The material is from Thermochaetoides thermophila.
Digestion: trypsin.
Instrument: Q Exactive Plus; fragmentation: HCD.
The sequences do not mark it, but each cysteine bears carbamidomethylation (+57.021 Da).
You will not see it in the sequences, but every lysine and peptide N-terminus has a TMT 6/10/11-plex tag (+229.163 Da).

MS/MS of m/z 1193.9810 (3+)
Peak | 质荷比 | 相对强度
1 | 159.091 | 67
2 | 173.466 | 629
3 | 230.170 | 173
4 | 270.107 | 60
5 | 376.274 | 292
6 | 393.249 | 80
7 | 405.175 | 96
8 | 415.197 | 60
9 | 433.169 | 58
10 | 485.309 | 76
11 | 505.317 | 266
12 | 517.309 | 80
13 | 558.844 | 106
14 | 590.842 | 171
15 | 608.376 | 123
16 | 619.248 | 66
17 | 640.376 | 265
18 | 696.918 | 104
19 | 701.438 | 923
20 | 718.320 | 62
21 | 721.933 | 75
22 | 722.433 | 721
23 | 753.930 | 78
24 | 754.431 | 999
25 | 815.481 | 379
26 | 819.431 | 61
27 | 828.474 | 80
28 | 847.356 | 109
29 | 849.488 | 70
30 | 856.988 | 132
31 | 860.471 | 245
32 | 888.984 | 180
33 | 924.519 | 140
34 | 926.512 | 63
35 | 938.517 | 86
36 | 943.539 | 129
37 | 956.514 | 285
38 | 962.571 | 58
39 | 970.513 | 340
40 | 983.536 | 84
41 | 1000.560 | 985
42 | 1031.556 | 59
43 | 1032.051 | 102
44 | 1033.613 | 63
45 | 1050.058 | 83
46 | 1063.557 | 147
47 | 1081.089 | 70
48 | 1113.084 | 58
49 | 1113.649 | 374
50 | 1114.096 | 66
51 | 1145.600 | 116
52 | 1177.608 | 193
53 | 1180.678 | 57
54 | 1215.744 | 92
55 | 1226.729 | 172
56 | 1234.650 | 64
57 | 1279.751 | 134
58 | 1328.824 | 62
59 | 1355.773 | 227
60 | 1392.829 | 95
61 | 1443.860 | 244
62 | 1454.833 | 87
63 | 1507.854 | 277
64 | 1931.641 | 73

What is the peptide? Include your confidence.
M(ox)KDIAFVLDPDGYWVEIIGQNPVEK
Probability correct: 0.99

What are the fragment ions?
376.27 is y1 | 505.32 is y2 | 701.44 is y4 | 815.48 is y5 | 943.54 is y6 | 1000.56 is y7 | 1113.65 is y8 | 1226.73 is y9 | 1355.77 is y10 | 1454.83 is y11 | 849.49 is b3 | 962.57 is b4 | 1033.61 is b5 | 517.31 is b5^2 | 1180.68 is b6 | 590.84 is b6^2 | 1279.75 is b7 | 640.38 is b7^2 | 1392.83 is b8 | 696.92 is b8^2 | 1507.85 is b9 | 754.43 is b9^2 | 860.47 is b11^2 | 888.98 is b12^2 | 970.51 is b13^2 | 1063.56 is b14^2 | 1113.08 is b15^2 | 1177.61 is b16^2 | 926.51 is y6-NH3 | 983.54 is y7-NH3 | 1215.74 is b7-CH4SO | 1328.82 is b8-CH4SO | 1443.86 is b9-CH4SO | 270.11 is internal PDG | 415.20 is internal WVE | 433.17 is internal PDGY | 619.25 is internal PDGYW | 718.32 is internal PDGYWV | 159.09 is imm(W) | 230.17 is tag ion

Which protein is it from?
Lactoylglutathione lyase (CTHT_0043200, G0SAR3, Chaetomium thermophilum), residues 133 to 157.